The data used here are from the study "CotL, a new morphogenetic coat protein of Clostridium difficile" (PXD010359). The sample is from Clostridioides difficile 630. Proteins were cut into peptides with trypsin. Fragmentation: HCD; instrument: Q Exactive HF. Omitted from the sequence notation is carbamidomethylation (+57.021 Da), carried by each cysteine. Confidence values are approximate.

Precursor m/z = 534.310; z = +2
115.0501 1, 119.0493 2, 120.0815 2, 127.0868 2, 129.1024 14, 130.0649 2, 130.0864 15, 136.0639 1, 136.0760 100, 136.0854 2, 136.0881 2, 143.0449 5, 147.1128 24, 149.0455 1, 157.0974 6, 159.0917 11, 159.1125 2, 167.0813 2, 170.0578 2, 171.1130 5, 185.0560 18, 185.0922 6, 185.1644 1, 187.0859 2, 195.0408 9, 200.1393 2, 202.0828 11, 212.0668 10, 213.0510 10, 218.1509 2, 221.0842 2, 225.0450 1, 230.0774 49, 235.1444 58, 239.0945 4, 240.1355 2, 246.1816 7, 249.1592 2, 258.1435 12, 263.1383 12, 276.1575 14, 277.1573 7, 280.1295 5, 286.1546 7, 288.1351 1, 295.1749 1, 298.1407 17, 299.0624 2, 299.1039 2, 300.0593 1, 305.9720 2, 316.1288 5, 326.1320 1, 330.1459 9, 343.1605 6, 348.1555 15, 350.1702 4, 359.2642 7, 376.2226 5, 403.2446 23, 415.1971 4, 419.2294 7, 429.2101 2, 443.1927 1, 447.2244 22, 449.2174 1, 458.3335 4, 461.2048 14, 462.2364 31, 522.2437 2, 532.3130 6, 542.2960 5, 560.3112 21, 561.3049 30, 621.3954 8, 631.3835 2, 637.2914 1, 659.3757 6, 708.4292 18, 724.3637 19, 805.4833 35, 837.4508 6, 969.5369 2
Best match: VYPSYVLVK (99%)
Modified residues: none; Molecular formula: C53H82N10O13; Theoretical neutral mass: 1066.6063 Da; Matched intensity: 53%; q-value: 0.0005; Protein: Transcription termination/antitermination protein NusG (nusG, Q18CE6); Location: 65-73; Precursor neutral mass: 1066.605 Da; Order taken from the database: V1-Y2
Matched peaks: 129.1024 -> y1-H2O, 130.0864 -> y1-NH3, 136.0760 -> Imm-Y, 147.1128 -> y1, 157.0974 -> PS-CO internal, 167.0813 -> PS-H2O internal, 185.0922 -> PS internal, 235.1444 -> a2, 246.1816 -> y2, 263.1383 -> b2, 330.1459 -> YPS-H2O internal, 348.1555 -> YPS internal, 350.1702 -> SYV internal, 359.2642 -> y3, 376.2226 -> YVL internal, 403.2446 -> y7²⁺, 419.2294 -> a4, 429.2101 -> b4-H2O, 447.2244 -> b4, 458.3335 -> y4, 560.3112 -> PSYVL internal, 621.3954 -> y5, 659.3757 -> PSYVLV internal, 708.4292 -> y6, 805.4833 -> y7
Likely interfering peptide: DNLYVWEK, 2+, precursor 533.76. Ions: 230.0774 -> b2, 276.1575 -> y2, 343.1605 -> b3, 462.2364 -> y3, 561.3049 -> y4, 724.3637 -> y5, 837.4508 -> y6